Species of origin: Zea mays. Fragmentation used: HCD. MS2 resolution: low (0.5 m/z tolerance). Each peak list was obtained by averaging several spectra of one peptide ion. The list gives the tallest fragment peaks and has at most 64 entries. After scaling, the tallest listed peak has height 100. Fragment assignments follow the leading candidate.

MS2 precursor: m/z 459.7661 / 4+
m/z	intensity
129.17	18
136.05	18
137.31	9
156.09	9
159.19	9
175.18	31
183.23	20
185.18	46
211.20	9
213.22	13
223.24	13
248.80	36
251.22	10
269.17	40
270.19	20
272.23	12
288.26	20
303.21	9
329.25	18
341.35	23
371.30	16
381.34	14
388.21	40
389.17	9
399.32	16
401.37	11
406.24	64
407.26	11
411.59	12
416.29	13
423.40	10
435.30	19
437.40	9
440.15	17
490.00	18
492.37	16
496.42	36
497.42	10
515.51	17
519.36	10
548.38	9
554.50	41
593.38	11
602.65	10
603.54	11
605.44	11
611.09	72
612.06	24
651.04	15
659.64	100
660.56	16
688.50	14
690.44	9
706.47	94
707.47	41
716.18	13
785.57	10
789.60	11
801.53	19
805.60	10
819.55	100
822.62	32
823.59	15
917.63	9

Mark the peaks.
175.18 → y1 +R
288.26 → y2 +L
401.37 → y3 +L
515.51 → y4 +N
822.62 → y7 +PPL
490.00 → y8(2+) +R
554.50 → y9(2+) +E
611.09 → y10(2+) +L
659.64 → y11(2+) +P
716.18 → y12(2+) +I
269.17 → b2 +MH
406.24 → b3 +H
519.36 → b4 +I
805.60 → y7-NH3
388.21 → b3-H2O
389.17 → b3-H2O M+1
407.26 → b3 M+1
823.59 → y7 M+1

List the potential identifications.
MHHIPLERPPLNLLR
Posterior probability: 0.99

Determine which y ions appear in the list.
y1, y2, y3, y4, y7, y8, y9, y10, y11 and y12.

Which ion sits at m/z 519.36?
m/z 519.36 is due to b4, that is, the first 4 residues (MHHI), charge 1+.

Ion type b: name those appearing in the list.
b2, b3 and b4.